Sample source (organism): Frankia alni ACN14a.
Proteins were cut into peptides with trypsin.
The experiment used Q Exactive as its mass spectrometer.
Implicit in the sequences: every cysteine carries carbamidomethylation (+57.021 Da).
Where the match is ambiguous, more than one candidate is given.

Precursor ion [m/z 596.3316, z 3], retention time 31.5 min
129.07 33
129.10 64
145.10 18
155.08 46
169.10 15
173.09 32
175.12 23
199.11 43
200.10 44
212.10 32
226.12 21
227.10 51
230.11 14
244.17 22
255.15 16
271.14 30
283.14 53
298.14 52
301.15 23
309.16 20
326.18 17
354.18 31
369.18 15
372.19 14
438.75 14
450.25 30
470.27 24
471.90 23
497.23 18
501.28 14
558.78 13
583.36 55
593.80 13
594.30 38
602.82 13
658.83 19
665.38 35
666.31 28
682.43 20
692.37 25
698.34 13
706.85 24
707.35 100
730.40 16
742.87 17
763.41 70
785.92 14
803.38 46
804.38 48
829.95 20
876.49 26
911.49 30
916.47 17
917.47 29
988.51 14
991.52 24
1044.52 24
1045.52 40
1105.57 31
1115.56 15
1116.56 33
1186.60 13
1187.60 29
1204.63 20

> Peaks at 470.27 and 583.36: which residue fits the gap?
The gap amounts to 113.09; the matching residue is leucine or isoleucine (L/I) at residue mass 113.08.

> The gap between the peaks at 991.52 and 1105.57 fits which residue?
The peaks are 114.05 apart, matching asparagine (N) with residue mass 114.04.

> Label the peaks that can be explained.
244.17 (y2), 692.37 (y5), 763.41 (y6), 876.49 (y7), 438.75 (y7(2+)), 991.52 (y8), 1105.57 (y9), 1204.63 (y10), 602.82 (y10(2+)), 730.40 (y13(2+)), 829.95 (y15(2+)), 470.27 (b5), 583.36 (b6), 682.43 (b7), 911.49 (b9), 129.10 (y1-H2O), 1187.60 (y10-NH3), 594.30 (y10-NH3(2+)), 785.92 (y14-NH3(2+)), 271.14 (int AQA)

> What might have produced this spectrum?
KAQAAIVNDLAERYPK (near certain, 99%)

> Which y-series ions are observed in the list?
y2, y5, y6, y7, y8, y9, y10, y13 and y15.